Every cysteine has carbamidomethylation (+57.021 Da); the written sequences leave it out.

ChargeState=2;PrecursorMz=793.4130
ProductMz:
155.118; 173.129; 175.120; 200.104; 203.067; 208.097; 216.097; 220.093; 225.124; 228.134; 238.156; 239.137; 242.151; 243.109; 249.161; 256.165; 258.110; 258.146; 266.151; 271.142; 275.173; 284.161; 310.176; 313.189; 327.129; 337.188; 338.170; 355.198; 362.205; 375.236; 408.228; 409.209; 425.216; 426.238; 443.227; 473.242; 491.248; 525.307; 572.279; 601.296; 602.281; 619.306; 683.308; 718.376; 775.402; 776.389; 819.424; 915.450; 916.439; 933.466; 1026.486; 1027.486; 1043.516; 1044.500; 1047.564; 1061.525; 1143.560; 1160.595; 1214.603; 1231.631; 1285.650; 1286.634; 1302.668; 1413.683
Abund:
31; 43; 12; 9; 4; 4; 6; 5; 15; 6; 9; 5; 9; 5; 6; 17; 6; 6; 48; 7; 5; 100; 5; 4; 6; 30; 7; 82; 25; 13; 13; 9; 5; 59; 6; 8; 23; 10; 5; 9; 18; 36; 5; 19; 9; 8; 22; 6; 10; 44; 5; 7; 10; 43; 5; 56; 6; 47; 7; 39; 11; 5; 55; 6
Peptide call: (ac)-LQAAVQNTVQESQK 65%
Ions assigned: 275.173 -> y2, 362.205 -> y3, 491.248 -> y4, 619.306 -> y5, 718.376 -> y6, 819.424 -> y7, 933.466 -> y8, 1061.525 -> y9, 1160.595 -> y10, 1231.631 -> y11, 1302.668 -> y12, 284.161 -> b2, 355.198 -> b3, 426.238 -> b4, 525.307 -> b5, 258.146 -> y2-NH3, 473.242 -> y4-H2O, 601.296 -> y5-H2O, 602.281 -> y5-NH3, 915.450 -> y8-H2O, 916.439 -> y8-NH3, 1043.516 -> y9-H2O, 1044.500 -> y9-NH3, 1143.560 -> y10-NH3, 1214.603 -> y11-NH3, 1285.650 -> y12-NH3, 266.151 -> b2-H2O, 337.188 -> b3-H2O, 338.170 -> b3-NH3, 408.228 -> b4-H2O, 409.209 -> b4-NH3, 256.165 -> a2, 200.104 -> internal-QA, 216.097 -> internal-NT, 228.134 -> internal-VQ, 242.151 -> internal-AAV, 243.109 -> internal-QN, 258.110 -> internal-QE, 271.142 -> internal-QAA, 443.227 -> internal-VQNT

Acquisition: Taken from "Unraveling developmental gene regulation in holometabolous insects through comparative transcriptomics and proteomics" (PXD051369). Organism(s): Bombyx mori. Recorded for this sample: material: whole animal; time: pupa, day 3 post-pupation; stage: pupa. Enzyme used for proteolysis: trypsin. The peptide ions were fragmented by HCD; the mass spectrometer was Orbitrap Exploris 480.